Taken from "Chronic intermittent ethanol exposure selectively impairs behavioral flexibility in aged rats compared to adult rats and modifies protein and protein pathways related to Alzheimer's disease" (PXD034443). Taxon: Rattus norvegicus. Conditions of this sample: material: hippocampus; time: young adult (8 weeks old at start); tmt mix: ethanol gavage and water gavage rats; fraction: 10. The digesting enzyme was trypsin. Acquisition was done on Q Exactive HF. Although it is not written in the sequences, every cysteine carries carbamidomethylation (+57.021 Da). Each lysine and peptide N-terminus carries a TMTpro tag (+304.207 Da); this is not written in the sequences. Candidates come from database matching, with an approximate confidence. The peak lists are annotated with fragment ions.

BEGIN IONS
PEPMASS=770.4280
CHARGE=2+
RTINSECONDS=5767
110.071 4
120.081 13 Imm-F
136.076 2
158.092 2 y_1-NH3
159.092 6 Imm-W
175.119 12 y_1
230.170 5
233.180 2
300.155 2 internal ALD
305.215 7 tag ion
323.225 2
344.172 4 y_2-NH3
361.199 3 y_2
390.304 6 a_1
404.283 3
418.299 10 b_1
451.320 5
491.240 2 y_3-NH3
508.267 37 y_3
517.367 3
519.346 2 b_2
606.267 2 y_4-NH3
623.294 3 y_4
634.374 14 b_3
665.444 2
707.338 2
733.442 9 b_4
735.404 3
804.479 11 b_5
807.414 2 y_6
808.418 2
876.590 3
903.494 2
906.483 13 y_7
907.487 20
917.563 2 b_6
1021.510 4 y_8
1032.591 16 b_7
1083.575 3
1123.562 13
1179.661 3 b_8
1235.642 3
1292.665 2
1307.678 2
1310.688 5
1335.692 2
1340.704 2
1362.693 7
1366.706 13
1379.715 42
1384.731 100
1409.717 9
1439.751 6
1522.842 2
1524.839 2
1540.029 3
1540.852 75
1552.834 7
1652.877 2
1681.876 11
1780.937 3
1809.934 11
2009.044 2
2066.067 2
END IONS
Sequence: ITDVALDFWR (firm)
PTMs: only the fixed ones | Elemental formula: C66[13C]7H111N15[15N]2O19 | Calculated mass: 1538.8418 Da | Error: -0.2 ppm | Matched intensity: 32% | Bond coverage: 9 of 9 | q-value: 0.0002 | Protein match: Torsin-1A (Tor1a, Q68G38) | Organism: Rattus norvegicus | Precursor neutral mass: 1538.841 Da